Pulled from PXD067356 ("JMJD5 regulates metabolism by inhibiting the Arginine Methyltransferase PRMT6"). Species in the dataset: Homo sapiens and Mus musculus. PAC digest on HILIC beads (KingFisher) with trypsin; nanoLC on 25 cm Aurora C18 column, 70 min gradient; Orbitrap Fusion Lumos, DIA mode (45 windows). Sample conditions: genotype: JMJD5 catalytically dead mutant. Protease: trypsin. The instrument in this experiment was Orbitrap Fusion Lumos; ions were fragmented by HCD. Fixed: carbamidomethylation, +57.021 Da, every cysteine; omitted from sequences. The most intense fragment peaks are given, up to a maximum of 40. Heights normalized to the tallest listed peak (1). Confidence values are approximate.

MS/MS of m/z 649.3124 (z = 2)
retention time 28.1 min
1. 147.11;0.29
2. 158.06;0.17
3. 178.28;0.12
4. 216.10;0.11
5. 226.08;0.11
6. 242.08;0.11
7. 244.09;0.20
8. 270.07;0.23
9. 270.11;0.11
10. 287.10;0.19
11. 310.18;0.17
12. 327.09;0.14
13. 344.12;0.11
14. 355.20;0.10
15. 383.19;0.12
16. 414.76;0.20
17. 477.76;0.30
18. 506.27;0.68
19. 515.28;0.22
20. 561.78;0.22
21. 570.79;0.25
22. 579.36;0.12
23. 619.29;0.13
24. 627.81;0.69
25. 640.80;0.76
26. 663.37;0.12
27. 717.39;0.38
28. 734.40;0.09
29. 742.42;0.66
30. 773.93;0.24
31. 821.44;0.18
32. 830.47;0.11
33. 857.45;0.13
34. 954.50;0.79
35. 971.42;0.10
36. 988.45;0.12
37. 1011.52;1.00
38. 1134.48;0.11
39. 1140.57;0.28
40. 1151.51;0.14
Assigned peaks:
147.11  y1 +K
310.18  y2 +Y
579.36  y4 +RL
742.42  y5 +Y
857.45  y6 +D
954.50  y7 +P
477.76  y7++
1011.52  y8 +G
506.27  y8++
1140.57  y9 +E
570.79  y9++
158.06  b1 +[+43.0058]-N
287.10  b2 +E
344.12  b3 +G
988.45  b8
1151.51  b9 +Y
561.78  y9-H2O++
270.07  b2-NH3
327.09  b3-NH3
971.42  b8-NH3
1134.48  b9-NH3
640.80  prec-NH3++
270.11  int. GPD
Interpretation: [+43.0058]-NEGPDYRLYK (0.75)